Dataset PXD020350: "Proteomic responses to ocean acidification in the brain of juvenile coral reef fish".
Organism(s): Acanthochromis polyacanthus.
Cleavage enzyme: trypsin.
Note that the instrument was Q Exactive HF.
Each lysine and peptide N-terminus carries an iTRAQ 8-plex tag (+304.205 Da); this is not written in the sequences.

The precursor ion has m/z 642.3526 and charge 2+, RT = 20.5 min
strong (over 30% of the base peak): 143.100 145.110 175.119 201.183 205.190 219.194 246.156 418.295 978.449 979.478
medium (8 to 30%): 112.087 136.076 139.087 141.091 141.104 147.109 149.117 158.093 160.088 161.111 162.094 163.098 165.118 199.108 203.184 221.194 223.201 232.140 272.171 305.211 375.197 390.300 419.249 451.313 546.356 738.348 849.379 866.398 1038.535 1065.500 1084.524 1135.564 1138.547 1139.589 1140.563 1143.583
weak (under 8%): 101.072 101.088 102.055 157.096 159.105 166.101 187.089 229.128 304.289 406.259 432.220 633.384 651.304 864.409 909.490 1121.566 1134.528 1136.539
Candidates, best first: {"IQSFEEAR": "90%"}
Mods: only the fixed ones
Formula: C49[13C]7H90N15[15N]O18
Error: +6.4 ppm
Share of listed intensity explained: 33%
Bonds covered: 6 of 7
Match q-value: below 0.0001
Measured neutral mass: 1282.691 Da
Order not fixed by the main ion series: F4-E5
Peaks accounted for: 175.119 -> y1; 246.156 -> y2; 375.197 -> y3; 651.304 -> y5; 738.348 -> y6; 866.398 -> y7; 418.295 -> b1; 546.356 -> b2; 633.384 -> b3; 909.490 -> b5; 1038.535 -> b6; 158.093 -> y1-NH3; 229.128 -> y2-NH3; 849.379 -> y7-NH3; 390.300 -> a1; 101.072 -> Q immonium; 102.055 -> E immonium; 112.087 -> R-NH3 immonium; 305.211 -> intact tag